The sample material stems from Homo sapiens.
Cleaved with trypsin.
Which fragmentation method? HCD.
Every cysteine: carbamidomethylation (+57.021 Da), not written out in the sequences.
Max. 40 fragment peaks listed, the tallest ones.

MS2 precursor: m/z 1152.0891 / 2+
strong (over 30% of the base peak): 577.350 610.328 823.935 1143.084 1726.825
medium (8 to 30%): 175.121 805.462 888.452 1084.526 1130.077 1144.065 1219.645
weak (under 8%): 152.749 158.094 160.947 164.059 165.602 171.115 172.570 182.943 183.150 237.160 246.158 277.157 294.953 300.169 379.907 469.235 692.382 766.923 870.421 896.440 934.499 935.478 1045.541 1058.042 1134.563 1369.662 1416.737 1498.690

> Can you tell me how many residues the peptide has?
Length: 20 residues.

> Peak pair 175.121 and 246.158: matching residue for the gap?
Peak-to-peak difference 71.037; matches alanine (A), residue mass 71.037.

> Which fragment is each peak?
y1-NH3 (158.09), y1 (175.12), y2 (246.16), y3-NH3 (300.17), int. PLEE (469.24), y5 (577.35), y10²⁺ (610.33), y6 (692.38), y13²⁺ (766.92), y7 (805.46), y14²⁺ (823.94), b8 (870.42), y15²⁺ (888.45), y8 (934.50), y9-H2O (1045.54), y18²⁺ (1058.04), b10 (1084.53), precursor-H2O²⁺ (1143.08), y10 (1219.65), b12 (1369.66), y12-NH3 (1416.74), b13 (1498.69), b15 (1726.83)

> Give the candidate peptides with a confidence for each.
STPLEENVVDREQ[Deamidated]IDFLAAR (very strong, 99%)

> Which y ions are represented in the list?
y1, y2, y5, y6, y7, y8, y10, y13, y14, y15 and y18.